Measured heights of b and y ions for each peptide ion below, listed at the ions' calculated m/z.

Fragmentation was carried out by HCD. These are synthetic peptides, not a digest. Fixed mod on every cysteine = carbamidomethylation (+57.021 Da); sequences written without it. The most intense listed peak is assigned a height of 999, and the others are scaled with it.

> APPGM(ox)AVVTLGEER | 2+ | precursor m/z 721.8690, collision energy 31
1. 169.097 218 "b2"
2. 175.119 58 "y1"
3. 266.150 23 "b3"
4. 304.162 66 "y2"
5. 323.171 32 "b4"
6. 470.207 43 "b5"
7. 490.226 54 "y4"
8. 541.244 14 "b6"
9. 603.310 38 "y5"
10. 637.824 141 "y12(2+)"
11. 640.312 35 "b7"
12. 686.350 999 "y13(2+)"
13. 704.357 148 "y6"
14. 739.381 21 "b8"
15. 803.426 224 "y7"
16. 902.494 134 "y8"
17. 973.531 145 "y9"
18. 1120.567 15 "y10"
19. 1177.588 75 "y11"
20. 1274.641 569 "y12"

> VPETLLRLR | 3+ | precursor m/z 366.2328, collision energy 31
1. 175.119 154 "y1"
2. 197.128 5 "b2"
3. 279.198 23 "y4(2+)"
4. 288.203 58 "y2"
5. 326.171 12 "b3"
6. 335.740 37 "y5(2+)"
7. 386.264 570 "y6(2+)"
8. 444.304 13 "y3"
9. 450.785 918 "y7(2+)"
10. 499.311 999 "y8(2+)"
11. 557.388 35 "y4"
12. 670.472 27 "y5"
13. 771.520 54 "y6"
14. 900.562 50 "y7"

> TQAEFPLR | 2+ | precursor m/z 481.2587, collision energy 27
1. 175.119 26 "y1"
2. 230.114 415 "b2"
3. 266.666 5 "y4(2+)"
4. 288.203 6 "y2"
5. 301.151 77 "b3"
6. 385.256 139 "y3"
7. 430.193 21 "b4"
8. 430.735 19 "y7(2+)"
9. 532.324 212 "y4"
10. 577.262 4 "b5"
11. 661.367 212 "y5"
12. 732.404 999 "y6"
13. 860.462 15 "y7"

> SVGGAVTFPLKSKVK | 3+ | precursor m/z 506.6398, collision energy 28
1. 147.113 21 "y1"
2. 187.108 162 "b2"
3. 244.129 14 "b3"
4. 246.181 17 "y2"
5. 301.151 3 "b4"
6. 372.188 3 "b5"
7. 374.276 3 "y3"
8. 400.274 19 "y7(2+)"
9. 461.308 10 "y4"
10. 473.808 12 "y8(2+)"
11. 524.332 48 "y9(2+)"
12. 573.866 48 "y10(2+)"
13. 589.403 7 "y5"
14. 609.384 24 "y11(2+)"
15. 637.895 55 "y12(2+)"
16. 666.406 999 "y13(2+)"
17. 702.487 3 "y6"
18. 715.940 9 "y14(2+)"
19. 799.540 88 "y7"
20. 946.608 34 "y8"
21. 1047.656 50 "y9"
22. 1146.724 2 "y10"

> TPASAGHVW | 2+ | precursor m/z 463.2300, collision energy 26
1. 199.108 249 "b2"
2. 205.097 289 "y1"
3. 270.145 126 "b3"
4. 304.166 147 "y2"
5. 311.651 301 "b7(2+)"
6. 357.177 35 "b4"
7. 361.185 272 "b8(2+)"
8. 412.706 999 "y8(2+)"
9. 441.224 58 "y3"
10. 498.246 74 "y4"
11. 569.283 113 "y5"
12. 622.294 298 "b7"
13. 656.315 329 "y6"
14. 721.363 157 "b8"
15. 727.352 521 "y7"
16. 824.405 96 "y8"

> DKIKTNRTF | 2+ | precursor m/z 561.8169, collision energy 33
1. 166.086 50 "y1"
2. 244.129 499 "b2"
3. 357.213 388 "b3"
4. 383.714 88 "y6(2+)"
5. 423.235 35 "y3"
6. 428.754 70 "b7(2+)"
7. 440.256 103 "y7(2+)"
8. 479.277 50 "b8(2+)"
9. 485.308 49 "b4"
10. 504.303 532 "y8(2+)"
11. 537.278 107 "y4"
12. 638.326 712 "y5"
13. 766.421 999 "y6"
14. 879.505 621 "y7"

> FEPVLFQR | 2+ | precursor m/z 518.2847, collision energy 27
1. 175.119 14 "y1"
2. 277.118 193 "b2"
3. 282.169 2 "y4(2+)"
4. 303.178 17 "y2"
5. 331.703 4 "y5(2+)"
6. 374.171 8 "b3"
7. 380.229 999 "y6(2+)"
8. 444.751 2 "y7(2+)"
9. 450.246 84 "y3"
10. 473.239 6 "b4"
11. 563.330 255 "y4"
12. 586.324 4 "b5"
13. 662.398 72 "y5"
14. 759.451 618 "y6"
15. 888.494 7 "y7"